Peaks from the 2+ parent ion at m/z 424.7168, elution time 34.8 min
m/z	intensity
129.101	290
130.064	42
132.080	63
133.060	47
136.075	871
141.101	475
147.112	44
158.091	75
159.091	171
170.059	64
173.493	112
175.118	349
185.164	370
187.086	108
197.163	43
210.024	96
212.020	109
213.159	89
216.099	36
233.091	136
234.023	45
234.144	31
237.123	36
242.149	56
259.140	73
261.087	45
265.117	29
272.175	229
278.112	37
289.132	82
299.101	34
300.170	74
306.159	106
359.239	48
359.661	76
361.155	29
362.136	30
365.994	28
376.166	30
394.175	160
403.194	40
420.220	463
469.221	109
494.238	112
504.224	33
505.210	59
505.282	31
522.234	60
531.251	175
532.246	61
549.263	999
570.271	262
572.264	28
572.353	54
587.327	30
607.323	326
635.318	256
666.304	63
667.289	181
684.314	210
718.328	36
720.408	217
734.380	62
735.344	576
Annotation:
  175.118 y1+
  420.220 y4+
  549.263 y5+
  735.344 y6+
  300.170 b2+
  158.091 y1-NH3+
  259.140 y2-NH3+
  403.194 y4-NH3+
  531.251 y5-H2O+
  359.661 y6-NH3++
  272.175 a2+
  159.091 W immonium
Leading candidate: IWEGSTR (highly likely)
Modified residues: none; Elemental formula: C37H57N11O12; Calculated monoisotopic mass: 847.4188 Da; Bond coverage: 4 of 6; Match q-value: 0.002; Protein's organism: Mus musculus

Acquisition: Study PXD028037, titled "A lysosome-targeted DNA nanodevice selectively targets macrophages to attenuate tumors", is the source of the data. Taxon: Mus musculus. Enzyme: trypsin. How were the spectra acquired? On Orbitrap Fusion Lumos, using HCD.